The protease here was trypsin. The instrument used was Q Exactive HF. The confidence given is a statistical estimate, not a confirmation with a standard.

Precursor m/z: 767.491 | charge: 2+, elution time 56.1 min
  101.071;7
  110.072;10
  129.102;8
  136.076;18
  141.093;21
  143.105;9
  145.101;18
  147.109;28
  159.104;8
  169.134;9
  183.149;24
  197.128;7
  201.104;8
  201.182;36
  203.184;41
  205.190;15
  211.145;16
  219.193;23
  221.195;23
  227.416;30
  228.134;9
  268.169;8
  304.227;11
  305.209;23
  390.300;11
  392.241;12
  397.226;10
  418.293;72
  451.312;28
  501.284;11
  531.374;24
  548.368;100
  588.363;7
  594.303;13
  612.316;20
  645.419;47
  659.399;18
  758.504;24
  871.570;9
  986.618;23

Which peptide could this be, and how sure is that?
[iTRAQ8plex]-LLNILDPK[iTRAQ8plex] (0.99)

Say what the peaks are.
228.134 [int LN], 305.209 [intact tag], 390.300 [a1], 418.293 [b1], 451.312 [y1], 531.374 [b2], 548.368 [y2], 645.419 [b3], 758.504 [b4], 871.570 [b5], 986.618 [b6]

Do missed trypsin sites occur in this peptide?
None.